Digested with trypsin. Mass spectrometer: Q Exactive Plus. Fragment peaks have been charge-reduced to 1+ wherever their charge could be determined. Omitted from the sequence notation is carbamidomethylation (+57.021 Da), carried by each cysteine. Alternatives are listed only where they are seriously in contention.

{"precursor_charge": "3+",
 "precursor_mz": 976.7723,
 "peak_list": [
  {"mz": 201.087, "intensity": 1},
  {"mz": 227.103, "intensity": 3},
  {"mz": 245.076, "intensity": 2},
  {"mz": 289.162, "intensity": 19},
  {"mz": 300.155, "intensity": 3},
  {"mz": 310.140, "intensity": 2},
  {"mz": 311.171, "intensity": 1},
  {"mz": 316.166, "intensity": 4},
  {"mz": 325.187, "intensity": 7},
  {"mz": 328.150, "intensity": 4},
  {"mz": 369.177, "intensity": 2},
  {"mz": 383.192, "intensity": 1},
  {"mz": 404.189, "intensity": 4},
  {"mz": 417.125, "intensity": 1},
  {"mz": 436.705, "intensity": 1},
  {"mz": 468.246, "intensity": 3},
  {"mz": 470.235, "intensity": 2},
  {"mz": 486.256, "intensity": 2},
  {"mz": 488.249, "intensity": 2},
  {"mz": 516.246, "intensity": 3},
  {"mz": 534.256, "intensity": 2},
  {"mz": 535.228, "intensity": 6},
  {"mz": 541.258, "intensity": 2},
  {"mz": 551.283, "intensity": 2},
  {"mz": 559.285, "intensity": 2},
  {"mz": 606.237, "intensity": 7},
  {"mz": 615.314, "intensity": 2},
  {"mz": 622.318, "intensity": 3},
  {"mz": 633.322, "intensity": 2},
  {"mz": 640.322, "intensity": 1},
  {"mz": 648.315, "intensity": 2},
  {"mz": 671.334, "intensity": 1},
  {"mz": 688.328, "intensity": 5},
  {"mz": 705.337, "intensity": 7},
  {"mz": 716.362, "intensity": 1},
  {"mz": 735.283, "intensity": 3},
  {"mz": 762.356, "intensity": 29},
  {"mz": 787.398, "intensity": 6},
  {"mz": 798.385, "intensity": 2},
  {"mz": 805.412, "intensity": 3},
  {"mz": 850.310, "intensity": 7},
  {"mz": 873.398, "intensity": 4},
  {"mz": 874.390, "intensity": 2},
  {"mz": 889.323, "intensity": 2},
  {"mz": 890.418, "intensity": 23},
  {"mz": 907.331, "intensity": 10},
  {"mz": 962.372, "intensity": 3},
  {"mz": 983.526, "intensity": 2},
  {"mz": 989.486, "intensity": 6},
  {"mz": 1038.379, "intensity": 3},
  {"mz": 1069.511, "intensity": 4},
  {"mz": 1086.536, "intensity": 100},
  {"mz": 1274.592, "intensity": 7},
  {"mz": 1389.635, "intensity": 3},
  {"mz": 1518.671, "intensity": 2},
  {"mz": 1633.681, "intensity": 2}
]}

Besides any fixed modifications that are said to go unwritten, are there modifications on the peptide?
No.

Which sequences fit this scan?
FSVAEVTAPETYDEDGMPVQGGLMDNR (secure, 99%)

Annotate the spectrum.
y2	289.162
y3	404.189
y4	535.228
y5	648.315
y6	705.337
y7	762.356
y8	890.418
y9	989.486
y10	1086.536
y12	1274.592
y13	1389.635
y14	1518.671
y15	1633.681
b5	534.256
b6	633.322
b8	805.412
y8-NH3	873.398
y8-H2O++	436.705
y10-NH3	1069.511
b3-H2O	316.166
b5-H2O	516.246
b6-H2O	615.314
b7-H2O	716.362
b8-H2O	787.398
internal AE	201.087
internal PE	227.103
internal DE	245.076
internal VAE	300.155
internal PET-H2O	310.140
internal PVQ	325.187
internal PET	328.150
internal DEDG	417.125
internal PETYD	606.237
internal PETYDE	735.283

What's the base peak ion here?
The peak at m/z 1086.536 comes from y10, that is, the last 10 residues (PVQGGLMDNR), charge 1+.